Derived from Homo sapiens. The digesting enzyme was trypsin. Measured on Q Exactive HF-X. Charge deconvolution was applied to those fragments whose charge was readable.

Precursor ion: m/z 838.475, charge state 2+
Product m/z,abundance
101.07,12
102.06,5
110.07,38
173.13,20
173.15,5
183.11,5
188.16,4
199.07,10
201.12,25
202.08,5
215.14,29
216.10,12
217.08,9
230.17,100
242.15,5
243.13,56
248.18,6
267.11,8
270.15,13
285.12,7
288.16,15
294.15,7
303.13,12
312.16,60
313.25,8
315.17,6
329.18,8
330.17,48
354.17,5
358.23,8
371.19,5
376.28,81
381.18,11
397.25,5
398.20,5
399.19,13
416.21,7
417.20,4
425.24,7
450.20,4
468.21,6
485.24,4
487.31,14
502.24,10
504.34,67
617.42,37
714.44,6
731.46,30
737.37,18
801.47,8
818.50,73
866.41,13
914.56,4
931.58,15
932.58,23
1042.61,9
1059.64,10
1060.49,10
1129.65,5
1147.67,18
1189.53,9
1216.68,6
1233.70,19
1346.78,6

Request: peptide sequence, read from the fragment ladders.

Neutral precursor mass: 1674.935 Da, from m/z 838.475 at charge 2+.

y ions in order from the C-terminus, measured from water plus a proton (19.018):
y1 376.28: +357.26 = K(+229.16)
y2 504.34: +128.06 = Q
y3 617.42: +113.08 = L/I
y4 731.46: +114.04 = N
y5 818.50: +87.04 = S
y6 931.58: +113.08 = L/I
y7 1059.64: +128.06 = Q
y9 1233.70: +174.06 = a mass that would fit S + S
y10 1346.78: +113.08 = L/I
Subtract the last y ion from the whole peptide (MH+): 329.16 = residues not identified by this step

b series read N-terminus first; origin at a proton (1.007):
b2 243.13: +242.12 = a gap that may be E + L/I (this step gives no order)
b3 330.17: +87.04 = S

These singly charged ions give only part of the sequence: (242.12 Da)SL(174.06 Da)QLSNLQK[TMT6plex]. Leu and Ile weigh the same, so both are written L.

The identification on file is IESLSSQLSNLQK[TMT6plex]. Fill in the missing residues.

- IE: calculated 242.127, observed 242.12
- SS: calculated 174.064, observed 174.06
The peptide's calculated mass is 1674.936 Da.

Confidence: 0.99
Peak identities: 101.07 -> imm(Q); 102.06 -> imm(E); 173.13 -> int(SL-CO); 183.11 -> int(SL-H2O); 199.07 -> int(ES-H2O); 201.12 -> int(SL); 202.08 -> int(SN); 215.14 -> a2; 216.10 -> int(SQ); 217.08 -> int(ES); 230.17 -> tag ion; 242.15 -> int(QL); 243.13 -> b2; 270.15 -> int(SLS-H2O); 285.12 -> int(SSQ-H2O); 288.16 -> int(SLS); 303.13 -> int(SSQ); 312.16 -> b3-H2O; 315.17 -> int(LSN); 329.18 -> int(SQL); 330.17 -> b3; 376.28 -> y1; 416.21 -> int(LSSQ); 417.20 -> int(ESLS); 425.24 -> b4-H2O; 487.31 -> y2-NH3; 504.34 -> y2; 617.42 -> y3; 714.44 -> y4-NH3; 731.46 -> y4; 801.47 -> y5-NH3; 818.50 -> y5; 914.56 -> y6-NH3; 931.58 -> y6; 1042.61 -> y7-NH3; 1059.64 -> y7; 1129.65 -> y8-NH3; 1216.68 -> y9-NH3; 1233.70 -> y9; 1346.78 -> y10